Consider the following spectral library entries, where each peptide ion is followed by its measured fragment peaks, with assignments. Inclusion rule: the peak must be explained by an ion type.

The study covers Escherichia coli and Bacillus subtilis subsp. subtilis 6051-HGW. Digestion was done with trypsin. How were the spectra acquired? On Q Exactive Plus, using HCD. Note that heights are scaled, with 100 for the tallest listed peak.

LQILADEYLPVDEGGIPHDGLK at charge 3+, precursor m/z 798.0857
169.13|12 int(PV-CO)
185.13|4 int(LA)
187.07|4 int(AD)
197.13|9 int(PV)
199.18|5 int(IL-CO)
214.16|6 a2
217.08|2 int(DE-CO)
225.12|19 b2-NH3
227.18|6 int(IL)
242.15|100 b2
245.08|10 int(DE)
249.16|3 int(YL-CO)
277.15|3 int(YL)
293.11|7 int(EY)
298.21|4 int(ILA)
300.16|5 int(LAD)
310.21|3 int(LPV)
312.16|14 int(PVD)
316.11|8 int(ADE)
317.22|9 y3
333.68|5 y6²⁺
338.21|5 b3-NH3
350.15|3 int(PHD)
355.23|31 b3
388.19|4 int(EYL-H2O)
406.20|4 int(EYL)
408.14|18 int(DEY)
426.27|5 int(QILA)
429.20|7 int(LADE)
432.25|6 y4
441.20|6 int(PVDE)
468.32|4 b4
479.18|12 int(ADEY)
520.25|5 int(PHDGL)
555.24|4 int(PVDEGG)
648.35|7 y6-H2O
666.36|77 y6
667.35|42 y13²⁺
723.88|8 y14²⁺
779.44|3 y7
783.42|5 b7
836.46|6 y8
893.48|18 y9
928.47|4 b8-H2O
929.47|4 b8-H2O isotope
946.49|7 b8
962.97|4 y18²⁺
1019.51|7 y19²⁺
1022.53|11 y10
1059.57|6 b9
1076.05|3 y20²⁺
1137.55|21 y11
1236.64|6 y12
1315.66|6 y13-H2O
1333.68|90 y13
1446.75|9 y14
Chance of being right: 0.99